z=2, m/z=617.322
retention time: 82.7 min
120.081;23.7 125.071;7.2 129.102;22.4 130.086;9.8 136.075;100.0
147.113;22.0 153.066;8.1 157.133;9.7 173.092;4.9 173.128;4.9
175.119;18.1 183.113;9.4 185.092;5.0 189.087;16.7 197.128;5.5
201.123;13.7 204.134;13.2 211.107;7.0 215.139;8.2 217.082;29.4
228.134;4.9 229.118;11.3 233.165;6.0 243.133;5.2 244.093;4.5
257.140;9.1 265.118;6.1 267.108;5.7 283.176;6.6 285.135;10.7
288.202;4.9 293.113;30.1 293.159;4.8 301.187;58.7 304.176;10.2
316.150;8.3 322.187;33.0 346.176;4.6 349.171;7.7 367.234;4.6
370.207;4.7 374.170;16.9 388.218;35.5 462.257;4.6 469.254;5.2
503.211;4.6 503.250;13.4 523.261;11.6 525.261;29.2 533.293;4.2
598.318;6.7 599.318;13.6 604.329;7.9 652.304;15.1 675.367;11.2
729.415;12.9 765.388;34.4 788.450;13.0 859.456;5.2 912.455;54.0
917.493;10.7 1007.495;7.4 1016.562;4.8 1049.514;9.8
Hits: {"ALHFLESGGFR": "very strong"}
Elemental formula: C57H84N16O15; Explained intensity: 28%; Source protein: Pyrroline-5-carboxylate reductase 2 (PYCR2, Q96C36); Location: 241-251; Precursor neutral mass: 1232.629 Da; Cleavage: one end was not made by the enzyme
Peak assignments:
m/z 175.119: y1
m/z 523.261: y5
m/z 652.304: y6
m/z 765.388: y7
m/z 1049.514: y9
m/z 525.261: y9++
m/z 322.187: b3
m/z 469.254: b4
m/z 912.455: b9
m/z 304.176: b3-H2O
m/z 157.133: a2
m/z 120.081: imm. F
Probable co-eluting peptide: SEVELAAALSDK, 2+, precursor 616.82. Ions: y1 147.113, b2 217.082, b3 316.150, y3 349.171, y4 462.257, y5 533.293, y6 604.329, y7 675.367, y8 788.450, y9 917.493, y10 1016.562

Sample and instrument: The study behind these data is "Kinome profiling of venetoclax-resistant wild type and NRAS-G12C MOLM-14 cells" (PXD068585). The sample derives from Homo sapiens. Sample conditions: strain: MOLM-14; material: cells; genotype: NRAS G12C; extract: multiplexed kinase inhibitor bead enrichment. Digestion was done with trypsin. Instrument and fragmentation method: Q Exactive HF, HCD.